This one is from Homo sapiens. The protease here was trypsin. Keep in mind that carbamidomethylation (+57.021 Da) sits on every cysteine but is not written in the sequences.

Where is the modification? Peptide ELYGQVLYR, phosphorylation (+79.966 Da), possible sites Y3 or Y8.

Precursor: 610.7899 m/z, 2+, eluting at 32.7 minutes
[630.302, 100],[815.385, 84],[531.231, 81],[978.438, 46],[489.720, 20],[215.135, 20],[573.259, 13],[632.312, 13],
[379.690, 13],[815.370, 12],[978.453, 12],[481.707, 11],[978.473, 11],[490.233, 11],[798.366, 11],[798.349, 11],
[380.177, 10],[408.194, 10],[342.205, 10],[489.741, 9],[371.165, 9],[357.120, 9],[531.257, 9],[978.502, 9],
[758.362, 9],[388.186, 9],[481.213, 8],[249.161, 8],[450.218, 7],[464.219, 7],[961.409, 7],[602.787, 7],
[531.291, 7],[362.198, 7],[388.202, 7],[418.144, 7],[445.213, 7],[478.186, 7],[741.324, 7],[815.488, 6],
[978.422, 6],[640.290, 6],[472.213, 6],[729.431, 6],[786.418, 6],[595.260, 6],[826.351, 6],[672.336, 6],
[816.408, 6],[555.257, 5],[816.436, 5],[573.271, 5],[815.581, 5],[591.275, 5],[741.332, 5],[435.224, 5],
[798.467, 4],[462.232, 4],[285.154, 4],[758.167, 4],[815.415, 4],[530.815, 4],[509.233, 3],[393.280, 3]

The peptide is ELYGQVLY(ph)R, with the modification on Y8. Judged by y3 at 531.231, y4 at 630.302 and y6 at 815.385, the fit is to Y8 and not to Y3.

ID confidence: near certain
Peak identities:
y4 630.302
y6 815.385
y3 531.231
y7 978.438
y7^2 489.720
a2 215.135
y5^2 379.690
y6-NH3 798.349
y6^2 408.194
y5-NH3^2 371.165
internal LY(ph) 357.120
y5 758.362
b3-H2O 388.186
y7-NH3^2 481.213
y7-NH3 961.409
y2 418.144
b4-H2O 445.213
b7-NH3 786.418
b6-H2O 672.336
b5-H2O 573.271
b5 591.275
y5-NH3 741.332
internal LYGQ 462.232
internal GQV 285.154